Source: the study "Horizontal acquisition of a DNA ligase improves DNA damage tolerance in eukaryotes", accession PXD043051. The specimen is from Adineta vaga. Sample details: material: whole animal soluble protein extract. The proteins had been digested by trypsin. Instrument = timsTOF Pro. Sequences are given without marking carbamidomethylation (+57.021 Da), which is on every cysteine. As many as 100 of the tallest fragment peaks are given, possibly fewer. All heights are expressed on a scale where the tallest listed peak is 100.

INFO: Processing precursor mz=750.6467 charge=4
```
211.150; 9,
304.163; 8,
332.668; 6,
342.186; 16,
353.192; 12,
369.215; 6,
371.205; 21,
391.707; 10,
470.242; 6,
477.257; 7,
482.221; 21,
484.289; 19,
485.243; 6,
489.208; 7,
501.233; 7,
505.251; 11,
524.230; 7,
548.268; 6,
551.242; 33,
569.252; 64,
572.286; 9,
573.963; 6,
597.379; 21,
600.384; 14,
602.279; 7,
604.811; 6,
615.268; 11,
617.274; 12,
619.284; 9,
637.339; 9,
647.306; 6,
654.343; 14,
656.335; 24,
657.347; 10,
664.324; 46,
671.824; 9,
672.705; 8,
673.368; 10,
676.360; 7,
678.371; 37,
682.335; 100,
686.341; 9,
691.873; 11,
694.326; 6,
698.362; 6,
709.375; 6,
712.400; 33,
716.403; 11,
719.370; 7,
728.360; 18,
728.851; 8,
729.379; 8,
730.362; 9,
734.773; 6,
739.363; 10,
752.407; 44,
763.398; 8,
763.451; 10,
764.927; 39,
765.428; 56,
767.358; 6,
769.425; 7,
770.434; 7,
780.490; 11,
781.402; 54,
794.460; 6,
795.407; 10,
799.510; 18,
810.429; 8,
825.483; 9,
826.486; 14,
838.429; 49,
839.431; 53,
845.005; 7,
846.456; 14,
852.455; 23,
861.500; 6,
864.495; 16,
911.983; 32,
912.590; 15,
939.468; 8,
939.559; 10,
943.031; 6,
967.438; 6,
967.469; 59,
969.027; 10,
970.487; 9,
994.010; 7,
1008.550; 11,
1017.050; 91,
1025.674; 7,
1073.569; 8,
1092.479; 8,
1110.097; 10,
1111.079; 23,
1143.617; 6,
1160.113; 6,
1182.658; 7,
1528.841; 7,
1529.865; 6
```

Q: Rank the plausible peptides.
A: HCALSLVGEPIMYPHINELIDILHSK
How sure: secure

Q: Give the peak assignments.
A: b6-H2O²⁺ = 332.668; int(PIM) = 342.186; y3-H2O = 353.192; y3 = 371.205; b4 = 482.221; y4 = 484.289; int(PIMY) = 505.251; b5-H2O = 551.242; b5 = 569.252; y5 = 597.379; a6 = 654.343; b6-H2O = 664.324; y17³⁺ = 678.371; b6 = 682.335; y6 = 712.400; y12²⁺ = 716.403; int(PIMYPH) = 739.363; b20³⁺ = 763.398; y13²⁺ = 764.927; y13²⁺ iso1 = 765.428; b7 = 781.402; a8 = 810.429; y7 = 825.483; b8 = 838.429; b22³⁺ = 839.431; y14²⁺ = 846.456; y15²⁺ = 911.983; a9 = 939.468; b9 = 967.469; y17-NH3²⁺ = 1008.550; y17²⁺ = 1017.050; y19²⁺ = 1110.097; y13 = 1528.841

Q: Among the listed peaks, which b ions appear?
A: b4, b5, b6, b7, b8, b9, b20 and b22.

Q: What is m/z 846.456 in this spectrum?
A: m/z 846.456 is labelled y14²⁺, which refers to the last 14 residues (YPHINELIDILHSK), charge 2+.

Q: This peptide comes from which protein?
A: S-adenosyl-L-methionine-dependent tRNA 4-demethylwyosine synthase TYW1 (XAT740_LOCUS43349, A0A815XGN5, Adineta ricciae), residues 447 to 472 (shared; other genes: 1).

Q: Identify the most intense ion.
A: m/z 682.335 is due to b6, that is, the first 6 residues (HCALSL), charge 1+.